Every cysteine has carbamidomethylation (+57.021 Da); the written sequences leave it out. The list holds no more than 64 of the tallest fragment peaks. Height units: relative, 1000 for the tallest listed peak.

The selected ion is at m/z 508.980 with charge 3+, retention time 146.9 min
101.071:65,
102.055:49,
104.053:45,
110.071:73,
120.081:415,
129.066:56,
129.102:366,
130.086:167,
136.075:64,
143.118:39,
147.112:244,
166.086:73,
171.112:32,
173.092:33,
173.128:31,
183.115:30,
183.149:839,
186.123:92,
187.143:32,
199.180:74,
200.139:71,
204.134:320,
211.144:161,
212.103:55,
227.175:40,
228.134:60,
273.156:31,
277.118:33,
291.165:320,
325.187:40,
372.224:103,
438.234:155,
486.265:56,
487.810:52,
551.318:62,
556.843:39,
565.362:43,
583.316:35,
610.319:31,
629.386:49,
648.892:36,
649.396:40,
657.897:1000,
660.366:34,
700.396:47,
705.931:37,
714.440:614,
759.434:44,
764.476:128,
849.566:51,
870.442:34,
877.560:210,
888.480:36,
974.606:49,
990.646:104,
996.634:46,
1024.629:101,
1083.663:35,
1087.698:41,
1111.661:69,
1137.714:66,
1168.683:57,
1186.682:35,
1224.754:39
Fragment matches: 147.11 = y(1) +K, 204.13 = y(2) +G, 291.17 = y(3) +S, 438.23 = y(4) +F, 551.32 = y(5) +L, 565.36 = y(10) 2+, 629.39 = y(12) 2+ +GA, 657.90 = y(13) 2+ +G, 714.44 = y(14) 2+ +L, 211.14 = b(2) +PL, 325.19 = b(4) +GG, 974.61 = b(10), 487.81 = b(10) 2+, 1087.70 = b(11) +L, 129.10 = y(1)-H2O, 130.09 = y(1)-NH3, 186.12 = y(2)-H2O, 273.16 = y(3)-H2O, 556.84 = y(10)-NH3 2+, 648.89 = y(13)-H2O 2+, 705.93 = y(14)-NH3 2+, 183.15 = a(2), 101.07 = GA-CO internal, 129.07 = GA internal, 143.12 = LG-CO internal, 171.11 = LG internal, 199.18 = LL-CO internal, 227.18 = LL internal, 228.13 = LGG internal, 120.08 = immonium F, 649.40 = y(13)-H2O 2+ 13C
Putative IDs: {"PLGGAPRLVLLFSGK": "99%"}
PTMs: none | Bond coverage: 10 of 14 | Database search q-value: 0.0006 | Protein's organism: Homo sapiens | Observed mass: 1523.918 Da | Termini: one end was not made by the enzyme | Order taken from the database: P6-L10

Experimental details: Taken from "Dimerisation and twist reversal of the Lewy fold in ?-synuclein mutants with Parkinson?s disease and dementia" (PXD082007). Sample: Homo sapiens. The sample: material: brain; extract: sarkosyl-insoluble fraction; method: label-free LC-MS/MS, Q Exactive Plus. Digestion was done with trypsin. The technique used to fragment the peptides was HCD.